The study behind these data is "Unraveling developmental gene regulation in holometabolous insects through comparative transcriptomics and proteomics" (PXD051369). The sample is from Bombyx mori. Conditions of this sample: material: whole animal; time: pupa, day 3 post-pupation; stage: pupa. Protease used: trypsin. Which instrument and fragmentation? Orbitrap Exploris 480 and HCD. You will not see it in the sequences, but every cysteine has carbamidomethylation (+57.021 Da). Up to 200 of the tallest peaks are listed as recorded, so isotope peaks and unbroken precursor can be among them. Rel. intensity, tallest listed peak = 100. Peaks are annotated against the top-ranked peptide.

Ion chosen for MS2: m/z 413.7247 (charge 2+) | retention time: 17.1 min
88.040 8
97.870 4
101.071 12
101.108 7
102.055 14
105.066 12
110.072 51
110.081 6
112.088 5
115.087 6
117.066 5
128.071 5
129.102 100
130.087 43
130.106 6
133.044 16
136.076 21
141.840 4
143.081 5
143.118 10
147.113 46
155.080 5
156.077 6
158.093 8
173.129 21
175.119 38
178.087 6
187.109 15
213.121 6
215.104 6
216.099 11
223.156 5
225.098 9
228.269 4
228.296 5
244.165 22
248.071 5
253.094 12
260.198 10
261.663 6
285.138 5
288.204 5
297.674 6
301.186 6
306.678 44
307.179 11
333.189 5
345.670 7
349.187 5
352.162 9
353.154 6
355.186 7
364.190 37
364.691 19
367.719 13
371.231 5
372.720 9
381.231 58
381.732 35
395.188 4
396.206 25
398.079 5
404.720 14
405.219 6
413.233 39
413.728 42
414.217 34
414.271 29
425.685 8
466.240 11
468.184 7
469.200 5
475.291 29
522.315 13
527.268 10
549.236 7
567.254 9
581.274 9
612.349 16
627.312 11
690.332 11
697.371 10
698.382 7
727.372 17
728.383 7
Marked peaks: {"129.10": "y1-H2O", "110.07": "H immonium", "147.11": "y1", "306.68": "y5++", "130.09": "y1-NH3", "413.73": "prec++", "364.19": "y6++", "475.29": "y4", "364.69": "y6++ M+1", "727.37": "y6", "612.35": "y5", "187.11": "a2", "404.72": "prec-H2O++", "101.07": "Q immonium", "307.18": "y5++ M+1", "466.24": "int(HSQL)", "260.20": "y2", "567.25": "b5", "352.16": "b3", "88.04": "D immonium", "355.19": "y6-H2O++", "468.18": "int(DHSQ)", "101.11": "K immonium", "405.22": "prec-H2O++ M+1", "297.67": "y5-H2O++", "130.11": "y1-H2O M+1", "215.10": "b2", "371.23": "y3-NH3"}
Interpretation: VDHSQLK, 95%
Theoretical neutral mass: 825.4345 Da | Precursor error: +0.5 ppm | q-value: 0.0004